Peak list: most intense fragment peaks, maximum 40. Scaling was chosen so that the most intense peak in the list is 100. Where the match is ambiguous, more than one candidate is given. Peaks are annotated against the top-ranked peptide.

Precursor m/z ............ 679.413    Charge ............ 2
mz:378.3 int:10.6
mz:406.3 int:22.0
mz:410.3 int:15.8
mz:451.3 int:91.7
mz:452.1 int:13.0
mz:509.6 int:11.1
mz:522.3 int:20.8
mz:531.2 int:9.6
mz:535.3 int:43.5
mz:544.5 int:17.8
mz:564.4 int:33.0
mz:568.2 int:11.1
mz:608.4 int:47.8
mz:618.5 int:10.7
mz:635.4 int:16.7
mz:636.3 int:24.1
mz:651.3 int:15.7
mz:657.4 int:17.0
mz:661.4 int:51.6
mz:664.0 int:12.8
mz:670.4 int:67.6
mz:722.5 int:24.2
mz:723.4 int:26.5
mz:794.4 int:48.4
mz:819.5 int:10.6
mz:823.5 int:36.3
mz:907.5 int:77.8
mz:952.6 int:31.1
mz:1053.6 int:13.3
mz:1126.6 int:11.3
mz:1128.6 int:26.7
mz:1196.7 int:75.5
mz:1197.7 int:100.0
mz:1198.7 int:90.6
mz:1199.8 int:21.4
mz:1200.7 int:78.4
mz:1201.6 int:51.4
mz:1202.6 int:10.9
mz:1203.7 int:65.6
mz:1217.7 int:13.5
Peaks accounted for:
- 451.3: y(1) +K(+304.21)
- 564.4: y(2) +I
- 635.4: y(3) +A
- 722.5: y(4) +S
- 823.5: y(5) +T
- 952.6: y(6) +E
- 406.3: b(1) +(+304.21)-T
- 535.3: b(2) +E
- 636.3: b(3) +T
- 723.4: b(4) +S
- 794.4: b(5) +A
- 907.5: b(6) +I
- 378.3: a(1)
- 608.4: a(3)
- 618.5: y(3)-NH3 or b(3)-H2O
- 670.4: prec-H2O^2+
- 452.1: y(1) M+1
Proposed sequence: (+304.21)-TETSAIK(+304.21)
How sure: very high
Formula: C47[13C]14H106N10[15N]4O19
Monoisotopic mass: 1356.8110 Da
Backbone bonds with an ion: 6 of 6
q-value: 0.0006
Protein match: Roundabout homolog 1 (ROBO1, Q9Y6N7)
Organism: Homo sapiens
Order not fixed by the main ion series: none

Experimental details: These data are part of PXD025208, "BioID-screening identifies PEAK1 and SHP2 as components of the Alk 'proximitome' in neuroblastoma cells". This one is from Homo sapiens. Sample details: strain: neuroblastoma cell line expressing inducible ALK-BirA*; material: cells; extract: streptavidin pull-down of biotinylated proteins. The proteins were cleaved with trypsin. Spectra were recorded on Orbitrap Fusion Lumos using CID fragmentation. Expect fragment mass errors of up to 0.5 m/z.